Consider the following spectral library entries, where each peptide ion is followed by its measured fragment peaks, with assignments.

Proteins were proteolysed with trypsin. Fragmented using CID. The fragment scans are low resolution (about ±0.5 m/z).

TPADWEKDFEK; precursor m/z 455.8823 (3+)
171.2   2%
199.1   2% b2
333.7   1%
367.2   2%
385.1   4% b4
411.3   1%
416.5   1%
422.3   100% y10^3
423.2   4%
424.3   1%
429.4   1%
432.9   1%
433.9   1%
435.3   4%
437.2   2%
438.2   4%
439.3   4%
441.3   12%
443.6   3%
444.4   2%
446.1   3%
447.0   6%
450.0   2%
472.4   2% b8^2
482.4   2%
491.4   15% y7^2
536.4   1%
538.3   2% y4
545.9   1%
549.0   8% y8^2
559.5   1%
568.6   3%
575.6   1%
582.4   1%
584.5   53% y9^2
585.3   1%
596.6   1%
601.2   2%
601.9   1%
610.2   2% b10^2
610.9   1%
615.4   1%
616.6   1%
619.5   4%
624.1   2%
626.1   3%
632.1   4%
633.0   66% y10^2
633.8   2%
682.4   1%
683.4   3%
685.4   2%
700.3   2%
745.5   1%
Certainty: 99%

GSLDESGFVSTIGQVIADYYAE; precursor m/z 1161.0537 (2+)
484.2   7% b5-H2O
651.2   11%
716.5   23%
731.3   29% y6
793.1   12% b8
844.3   11% y7
874.3   12% b9-H2O
892.2   27% b9
943.3   19% y8
960.2   10%
968.6   21%
969.6   12%
979.3   10% b10
992.6   9%
996.1   10%
1003.8   11%
1004.7   27%
1051.9   64%
1063.7   17%
1064.6   8%
1080.4   18% b11
1085.9   10%
1087.3   35%
1088.2   11%
1097.2   8%
1098.5   10%
1107.6   8%
1122.0   7%
1128.4   73% y10
1135.3   7%
1143.0   36%
1143.7   11%
1152.3   100% parent-H2O^2
1153.3   17%
1175.5   21% b12-H2O
1193.4   69% b12
1221.2   9%
1241.5   14% y11
1248.7   8%
1302.1   8%
1310.6   9%
1328.7   13%
1342.3   11%
1348.8   11%
1378.4   11% b14
1410.7   10%
1429.3   43%
1443.7   18%
1461.7   10%
1477.4   22% b15
1510.9   8%
1528.6   22% y14
1579.7   9%
1590.7   50% b16
1605.0   31%
1605.8   12%
1661.4   11%
1705.6   12%
1732.4   8%
1776.6   29% b18
1819.5   9%
1849.2   7%
1940.1   8%
1961.8   12%
Certainty: 90%

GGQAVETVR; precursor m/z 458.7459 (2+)
175.1   7% y1
243.1   17% b3
269.1   2%
274.2   10% y2
286.1   5% a4
296.4   1%
297.2   1%
314.1   28% b4
315.2   1%
368.2   3%
375.3   19% y3
385.2   7% a5
386.4   1%
392.9   11% y7-H2O^2
395.3   1%
396.2   12% b5-NH3
401.8   22% y7^2
413.2   60% b5
414.2   3% b5 13C
430.3   2% y8^2
440.4   7%
441.4   5%
442.2   2%
449.1   5%
449.9   67% parent-H2O^2
450.9   2%
486.3   2%
504.3   100% y4
505.3   7% y4 13C
524.3   1%
525.3   1%
542.3   17% b6
543.3   1% b6 13C
585.4   1%
603.4   70% y5
604.4   7% y5 13C
625.3   2% b7-H2O
626.3   1%
643.4   8% b7
656.4   2%
674.4   59% y6
675.4   5% y6 13C
724.4   6% b8-H2O
742.4   8% b8
743.4   1% b8 13C
Certainty: 99%